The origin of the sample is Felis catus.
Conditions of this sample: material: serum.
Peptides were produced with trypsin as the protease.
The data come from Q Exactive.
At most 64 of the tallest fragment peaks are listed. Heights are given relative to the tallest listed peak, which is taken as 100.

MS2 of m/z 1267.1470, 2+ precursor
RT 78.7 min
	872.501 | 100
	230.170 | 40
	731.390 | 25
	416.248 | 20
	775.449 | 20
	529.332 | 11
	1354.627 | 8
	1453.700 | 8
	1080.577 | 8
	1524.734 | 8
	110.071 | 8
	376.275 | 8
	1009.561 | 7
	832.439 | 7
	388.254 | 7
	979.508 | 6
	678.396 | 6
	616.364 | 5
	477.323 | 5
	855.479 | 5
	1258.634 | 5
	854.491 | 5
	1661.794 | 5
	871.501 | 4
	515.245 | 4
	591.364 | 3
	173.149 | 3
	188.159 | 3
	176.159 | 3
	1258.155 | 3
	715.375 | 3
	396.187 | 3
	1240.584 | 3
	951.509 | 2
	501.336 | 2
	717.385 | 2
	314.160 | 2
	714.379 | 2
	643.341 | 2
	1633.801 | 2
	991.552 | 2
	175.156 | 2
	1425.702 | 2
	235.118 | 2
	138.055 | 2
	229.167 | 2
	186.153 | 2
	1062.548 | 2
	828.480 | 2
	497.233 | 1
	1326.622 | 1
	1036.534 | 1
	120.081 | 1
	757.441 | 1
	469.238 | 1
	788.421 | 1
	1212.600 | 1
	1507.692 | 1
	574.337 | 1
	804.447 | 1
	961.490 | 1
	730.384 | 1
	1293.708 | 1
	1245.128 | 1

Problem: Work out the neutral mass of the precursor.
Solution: 2532.279 Da, calculated as (m/z − 1.00728) × 2.

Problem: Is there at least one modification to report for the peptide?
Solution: The answer is yes: a TMT 6/10/11-plex tag on the N-terminus, carbamidomethylation on C8 and a TMT 6/10/11-plex tag on K18.

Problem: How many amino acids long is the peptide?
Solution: Number of residues: 18.

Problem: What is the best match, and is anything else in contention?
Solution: [+229.1629]-WLSDTFTC[+57.0215]NVAHPPSNTK[+229.1629]
Reliability: 99%

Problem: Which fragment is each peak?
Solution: {"872.501": "y6", "230.170": "cleaved tag", "731.390": "b4", "416.248": "b1", "775.449": "y5", "529.332": "b2", "1354.627": "b9", "1453.700": "b10", "1524.734": "b11", "110.071": "Imm-H", "376.275": "y1", "1009.561": "y7", "832.439": "b5", "388.254": "a1", "979.508": "b6", "678.396": "y4", "616.364": "b3", "477.323": "y2", "855.479": "y6-17", "1258.634": "p-17^2", "854.491": "y6-18", "1661.794": "b12", "591.364": "y3", "396.187": "PPSN internal", "1240.584": "b8", "951.509": "a6", "501.336": "a2", "1633.801": "a12", "991.552": "y7-18", "1425.702": "a10", "235.118": "HP internal", "1062.548": "b7-18", "497.233": "PPSNT internal", "120.081": "Imm-F", "757.441": "y5-18", "1507.692": "b11-17", "574.337": "y3-17", "804.447": "a5", "961.490": "b6-18", "1293.708": "y10"}

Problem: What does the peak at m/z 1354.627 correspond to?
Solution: m/z 1354.627: b9, the first 9 residues (WLSDTFTCN), charge 1+.